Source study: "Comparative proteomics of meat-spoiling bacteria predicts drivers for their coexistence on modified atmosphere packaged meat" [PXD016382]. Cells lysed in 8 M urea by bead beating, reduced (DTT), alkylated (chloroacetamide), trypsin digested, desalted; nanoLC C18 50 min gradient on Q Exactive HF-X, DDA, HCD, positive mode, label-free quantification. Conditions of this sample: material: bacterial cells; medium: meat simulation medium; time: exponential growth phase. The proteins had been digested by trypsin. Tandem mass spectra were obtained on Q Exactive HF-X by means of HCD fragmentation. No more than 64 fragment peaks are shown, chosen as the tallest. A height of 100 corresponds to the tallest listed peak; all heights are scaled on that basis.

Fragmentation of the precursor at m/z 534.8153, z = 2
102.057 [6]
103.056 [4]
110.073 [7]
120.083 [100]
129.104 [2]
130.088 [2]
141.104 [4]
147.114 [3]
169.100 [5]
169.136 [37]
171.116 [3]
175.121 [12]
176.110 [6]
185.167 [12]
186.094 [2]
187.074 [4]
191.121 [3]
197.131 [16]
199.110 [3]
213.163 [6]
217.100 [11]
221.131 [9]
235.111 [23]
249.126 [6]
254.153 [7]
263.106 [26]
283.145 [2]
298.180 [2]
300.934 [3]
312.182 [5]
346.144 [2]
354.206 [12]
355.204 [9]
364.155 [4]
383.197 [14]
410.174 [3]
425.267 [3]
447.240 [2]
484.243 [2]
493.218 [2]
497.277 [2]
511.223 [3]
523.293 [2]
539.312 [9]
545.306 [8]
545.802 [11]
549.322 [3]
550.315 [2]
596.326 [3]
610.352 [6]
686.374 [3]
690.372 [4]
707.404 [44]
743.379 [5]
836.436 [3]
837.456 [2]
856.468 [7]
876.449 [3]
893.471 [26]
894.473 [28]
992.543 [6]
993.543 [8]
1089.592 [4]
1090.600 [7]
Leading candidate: IVIGYTFQK
Estimated probability: 98%
Other possibilities: none in contention
Intensity explained: 24%
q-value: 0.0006
Protein: Formate--tetrahydrofolate ligase (fhs, A0AAW8RBG7)
Organism: Carnobacterium divergens
Neutral mass: 1067.616 Da
Residues the ladder does not order: I1-V2, G4-Y5, T6-Q8
Fragment annotation:
- 147.114: y1
- 523.293: y4
- 743.379: y6
- 856.468: y7
- 213.163: b2
- 129.104: y1-H2O
- 130.088: y1-NH3
- 185.167: a2
- 120.083: Imm-F